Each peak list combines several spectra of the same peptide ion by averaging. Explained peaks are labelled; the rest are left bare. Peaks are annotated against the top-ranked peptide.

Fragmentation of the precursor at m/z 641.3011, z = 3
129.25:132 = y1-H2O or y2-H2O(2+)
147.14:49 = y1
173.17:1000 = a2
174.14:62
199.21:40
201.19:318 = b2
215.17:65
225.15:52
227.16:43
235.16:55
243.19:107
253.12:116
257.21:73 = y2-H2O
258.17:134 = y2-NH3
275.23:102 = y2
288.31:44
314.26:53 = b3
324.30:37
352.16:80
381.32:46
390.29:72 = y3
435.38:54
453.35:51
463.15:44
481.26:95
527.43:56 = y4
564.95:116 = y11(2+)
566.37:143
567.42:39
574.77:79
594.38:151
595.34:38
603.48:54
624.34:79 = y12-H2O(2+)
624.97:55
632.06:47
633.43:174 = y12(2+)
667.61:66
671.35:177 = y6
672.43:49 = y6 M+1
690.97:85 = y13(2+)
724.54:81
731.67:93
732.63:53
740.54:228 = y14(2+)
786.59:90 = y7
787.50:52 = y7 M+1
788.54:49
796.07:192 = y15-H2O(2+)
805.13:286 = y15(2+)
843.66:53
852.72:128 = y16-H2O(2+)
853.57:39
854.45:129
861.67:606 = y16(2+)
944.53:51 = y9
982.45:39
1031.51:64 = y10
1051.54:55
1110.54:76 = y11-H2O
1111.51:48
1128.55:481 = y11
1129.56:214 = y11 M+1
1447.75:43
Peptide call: SLLEVDHPSSADGSHDQK
Certainty: 99%
Monoisotopic mass: 1920.8813 Da
Cleavages seen: 14 of 17
Stretches of unproven order: S1-L2, S10-A11, G13-S14

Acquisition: Sample: Zea mays. Frag. method: HCD. Expect fragment mass errors of up to 0.5 m/z.